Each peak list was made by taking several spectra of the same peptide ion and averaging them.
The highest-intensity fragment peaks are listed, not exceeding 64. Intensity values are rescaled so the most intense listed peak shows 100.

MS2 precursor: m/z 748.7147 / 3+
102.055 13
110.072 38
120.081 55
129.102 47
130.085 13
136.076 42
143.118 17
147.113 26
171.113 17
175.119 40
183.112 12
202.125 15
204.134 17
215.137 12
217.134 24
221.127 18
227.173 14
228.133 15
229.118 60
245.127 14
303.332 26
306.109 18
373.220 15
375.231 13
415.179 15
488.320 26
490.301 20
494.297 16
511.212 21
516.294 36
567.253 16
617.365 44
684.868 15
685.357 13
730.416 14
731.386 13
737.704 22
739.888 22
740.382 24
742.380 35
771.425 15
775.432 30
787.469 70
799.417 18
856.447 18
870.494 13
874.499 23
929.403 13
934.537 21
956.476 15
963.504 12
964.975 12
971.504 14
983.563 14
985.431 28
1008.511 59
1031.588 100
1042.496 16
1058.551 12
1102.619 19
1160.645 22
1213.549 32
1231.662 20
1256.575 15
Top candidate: DLSWI[+31.9898]TQHAEPFGIEITVR (high)
Molecular formula: C101H154N26O32
Theoretical neutral mass: 2243.1222 Da
From protein: Aminomethyltransferase (gcvT, P27248)
Position in protein: 121-139
Residues whose order the peaks leave open: D1-L2, S3-I5, T6-Q7, G13-I14, T17-V18
Fragment matches:
102.055 13 immonium E
110.072 38 immonium H
120.081 55 immonium F
129.102 47 ?
130.085 13 ?
136.076 42 ?
143.118 17 int. GI-CO
147.113 26 ?
171.113 17 int. GI
175.119 40 y1
183.112 12 ?
202.125 15 ?
204.134 17 ?
215.137 12 int. IT
217.134 24 int. PF-CO
221.127 18 ?
227.173 14 ?
228.133 15 ?
229.118 60 b2
245.127 14 int. PF
303.332 26 ?
306.109 18 ?
373.220 15 ?
375.231 13 y3
415.179 15 ?
488.320 26 y4
490.301 20 ?
494.297 16 ?
511.212 21 ?
516.294 36 y9++
567.253 16 ?
617.365 44 y5
684.868 15 y12++
685.357 13 ?
730.416 14 ?
731.386 13 ?
737.704 22 ?
739.888 22 y13-H2O++
740.382 24 y13-NH3++
742.380 35 ?
771.425 15 ?
775.432 30 ?
787.469 70 y7
799.417 18 y14++
856.447 18 ?
870.494 13 ?
874.499 23 ?
929.403 13 ?
934.537 21 y8
956.476 15 y16-NH3++
963.504 12 ?
964.975 12 ?
971.504 14 ?
983.563 14 ?
985.431 28 ?
1008.511 59 y17++
1031.588 100 y9
1042.496 16 ?
1058.551 12 ?
1102.619 19 ?
1160.645 22 y10
1213.549 32 b10
1231.662 20 y11
1256.575 15 ?

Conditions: The sample derives from Escherichia coli. Fragmentation was done with HCD.